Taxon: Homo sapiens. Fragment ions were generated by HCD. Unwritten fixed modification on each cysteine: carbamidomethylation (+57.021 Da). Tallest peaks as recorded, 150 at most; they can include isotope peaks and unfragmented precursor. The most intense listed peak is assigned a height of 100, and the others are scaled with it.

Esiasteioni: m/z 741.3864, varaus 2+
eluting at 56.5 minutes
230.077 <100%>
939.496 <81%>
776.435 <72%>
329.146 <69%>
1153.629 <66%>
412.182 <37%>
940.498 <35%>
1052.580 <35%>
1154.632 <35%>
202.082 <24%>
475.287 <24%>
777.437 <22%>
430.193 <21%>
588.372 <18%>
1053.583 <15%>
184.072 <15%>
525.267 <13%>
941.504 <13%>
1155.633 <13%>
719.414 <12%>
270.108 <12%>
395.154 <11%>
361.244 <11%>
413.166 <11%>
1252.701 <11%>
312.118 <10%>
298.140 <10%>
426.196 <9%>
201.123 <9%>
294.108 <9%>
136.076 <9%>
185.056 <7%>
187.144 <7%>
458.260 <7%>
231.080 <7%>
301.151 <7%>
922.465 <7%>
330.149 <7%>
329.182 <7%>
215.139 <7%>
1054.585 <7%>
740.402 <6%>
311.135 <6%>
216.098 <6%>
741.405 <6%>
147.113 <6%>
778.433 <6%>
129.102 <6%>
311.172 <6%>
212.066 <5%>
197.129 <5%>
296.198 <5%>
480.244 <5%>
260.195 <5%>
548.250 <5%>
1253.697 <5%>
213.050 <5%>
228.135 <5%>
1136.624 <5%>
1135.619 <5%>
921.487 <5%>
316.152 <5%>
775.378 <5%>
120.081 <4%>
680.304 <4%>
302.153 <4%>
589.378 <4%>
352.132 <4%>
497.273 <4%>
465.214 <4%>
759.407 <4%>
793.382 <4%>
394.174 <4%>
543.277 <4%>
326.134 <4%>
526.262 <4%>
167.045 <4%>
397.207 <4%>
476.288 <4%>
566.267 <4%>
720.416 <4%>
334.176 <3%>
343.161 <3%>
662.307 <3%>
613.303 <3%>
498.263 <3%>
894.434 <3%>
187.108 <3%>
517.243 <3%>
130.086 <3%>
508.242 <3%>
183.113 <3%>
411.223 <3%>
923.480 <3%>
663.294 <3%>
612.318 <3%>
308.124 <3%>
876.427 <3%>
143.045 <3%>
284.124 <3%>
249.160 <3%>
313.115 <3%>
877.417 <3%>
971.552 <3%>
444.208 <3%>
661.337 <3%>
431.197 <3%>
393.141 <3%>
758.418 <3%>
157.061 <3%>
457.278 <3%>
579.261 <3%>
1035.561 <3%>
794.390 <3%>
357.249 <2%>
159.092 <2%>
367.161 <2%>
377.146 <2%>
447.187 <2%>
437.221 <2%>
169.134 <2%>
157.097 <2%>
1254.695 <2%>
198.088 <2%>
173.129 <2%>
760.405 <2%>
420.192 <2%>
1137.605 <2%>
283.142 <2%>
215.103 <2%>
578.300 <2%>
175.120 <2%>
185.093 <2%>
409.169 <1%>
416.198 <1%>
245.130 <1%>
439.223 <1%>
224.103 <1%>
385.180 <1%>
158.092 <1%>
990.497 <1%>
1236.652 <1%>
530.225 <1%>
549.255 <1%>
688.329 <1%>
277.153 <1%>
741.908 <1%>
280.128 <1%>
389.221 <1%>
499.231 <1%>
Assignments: 147.113 (y1) | 260.195 (y2) | 361.244 (y3) | 475.287 (y4) | 588.372 (y5) | 719.414 (y6) | 776.435 (y7) | 939.496 (y8) | 1052.580 (y9) | 1153.629 (y10) | 1252.701 (y11) | 230.077 (b2) | 329.146 (b3) | 430.193 (b4) | 543.277 (b5) | 129.102 (y1-H2O) | 130.086 (y1-NH3) | 457.278 (y4-H2O) | 458.260 (y4-NH3) | 758.418 (y7-H2O) | 759.407 (y7-NH3) | 921.487 (y8-H2O) | 922.465 (y8-NH3) | 1035.561 (y9-NH3) | 1135.619 (y10-H2O) | 212.066 (b2-H2O) | 213.050 (b2-NH3) | 311.135 (b3-H2O) | 312.118 (b3-NH3) | 412.182 (b4-H2O) | 413.166 (b4-NH3) | 525.267 (b5-H2O) | 688.329 (b6-H2O) | 202.082 (a2) | 301.151 (a3) | 173.129 (internal-VT-CO) | 183.113 (internal-VT-H2O) | 187.108 (internal-DV-CO) | 187.144 (internal-TL-CO) | 197.129 (internal-TL-H2O) | 198.088 (internal-NT-H2O) | 201.123 (internal-VT) | 215.103 (internal-DV) | 215.139 (internal-TL) | 216.098 (internal-NT) | 228.135 (internal-LN) | 245.130 (internal-ML) | 249.160 (internal-LY-CO) | 277.153 (internal-LY) | 298.140 (internal-DVT-H2O) | 302.153 (internal-GML) | 311.172 (internal-LNT-H2O) | 316.152 (internal-DVT) | 329.182 (internal-LNT) | 334.176 (internal-LYG) | 352.132 (internal-YGM) | 416.198 (internal-GMLN) | 465.214 (internal-LYGM) | 136.076 (Y immonium) | 231.080 (b2 isotope) | 330.149 (b3 isotope) | 431.197 (b4 isotope) | 476.288 (y4 isotope) | 589.378 (y5 isotope) | 720.416 (y6 isotope) | 760.405 (y7-NH3 isotope) | 777.437 (y7 isotope) | 940.498 (y8 isotope) | 941.504 (y8 2nd isotope) | 1053.583 (y9 isotope) | 1054.585 (y9 2nd isotope) | 1136.624 (y10-H2O isotope) | 1154.632 (y10 isotope) | 1155.633 (y10 2nd isotope) | 1253.697 (y11 isotope) | 1254.695 (y11 2nd isotope)
Shortlist:
1. NDVTLYGMLNTLK: 0.99
PTMs: none
Calculated mass: 1480.7596 Da
Backbone bonds with an ion: 11 of 12
Organism: Homo sapiens
Stretches of unproven order: N1-D2